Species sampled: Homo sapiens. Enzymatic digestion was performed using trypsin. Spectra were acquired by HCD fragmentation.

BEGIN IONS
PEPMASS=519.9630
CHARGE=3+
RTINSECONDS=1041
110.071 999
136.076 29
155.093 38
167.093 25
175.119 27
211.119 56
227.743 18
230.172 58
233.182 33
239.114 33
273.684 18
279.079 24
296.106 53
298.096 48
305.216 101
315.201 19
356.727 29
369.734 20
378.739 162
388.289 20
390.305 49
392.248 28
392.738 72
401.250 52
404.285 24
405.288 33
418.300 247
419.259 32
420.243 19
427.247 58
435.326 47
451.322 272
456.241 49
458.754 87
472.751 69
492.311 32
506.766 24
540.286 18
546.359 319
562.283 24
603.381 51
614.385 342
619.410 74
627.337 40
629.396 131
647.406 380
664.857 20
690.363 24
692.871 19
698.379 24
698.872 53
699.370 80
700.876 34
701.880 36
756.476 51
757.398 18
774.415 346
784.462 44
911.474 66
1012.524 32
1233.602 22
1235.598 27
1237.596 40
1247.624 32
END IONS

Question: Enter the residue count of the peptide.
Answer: It has 7 residues.

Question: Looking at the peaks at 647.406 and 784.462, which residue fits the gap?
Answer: A residue mass of 137.059, that of histidine (H), matches the observed gap of 137.056.

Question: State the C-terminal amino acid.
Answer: Lysine, K.

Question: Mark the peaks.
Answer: y1 at 451.322, y2 at 614.385, y3 at 774.415, y4 at 911.474, y4 2+ at 456.241, y5 at 1012.524, y5 2+ at 506.766, b1 at 418.300, b2 at 546.359, b3 at 647.406, b4 at 784.462, b4 2+ at 392.738, b5 2+ at 472.751, y6-NH3 2+ at 562.283, b3-H2O at 629.396, a1 at 390.305, a3 at 619.410, a4 at 756.476, internal TH-CO at 211.119, internal TH at 239.114, internal HC[Carbamidomethyl] at 298.096, Imm-H at 110.071, Imm-Y at 136.076, whole tag at 305.216

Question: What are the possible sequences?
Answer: [TMTpro]-LQTHC[Carbamidomethyl]YK[TMTpro]
Estimated probability: 0.99

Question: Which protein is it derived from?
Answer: Non-structural maintenance of chromosomes element 1 homolog (NSMCE1, Q8WV22), residues 36 to 42.